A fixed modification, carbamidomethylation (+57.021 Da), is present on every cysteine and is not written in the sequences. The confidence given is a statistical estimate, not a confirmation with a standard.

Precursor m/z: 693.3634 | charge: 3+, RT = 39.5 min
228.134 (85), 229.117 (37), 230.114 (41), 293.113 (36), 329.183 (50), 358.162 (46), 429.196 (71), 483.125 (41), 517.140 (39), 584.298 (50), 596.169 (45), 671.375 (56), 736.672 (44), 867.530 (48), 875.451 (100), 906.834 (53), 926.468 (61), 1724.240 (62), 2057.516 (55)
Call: VQTPQSPHQHPVAPGAIADK, probability 60%
Measured neutral mass: 2077.068 Da
Matched peaks:
ion	m/z
b2+	228.134
b3+	329.183
y7+	671.375
b8+	875.451

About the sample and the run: Sample origin: Mus musculus. Conditions of this sample: material: retina; genotype: Pde6b rd10 homozygous; health: retinitis pigmentosa model; time: postnatal day 38; setting: dark rearing to postnatal day 28, then cyclic light rearing for 9 days; sex: female. The digesting enzyme was trypsin. Fragmentation by HCD; spectra measured on Q Exactive.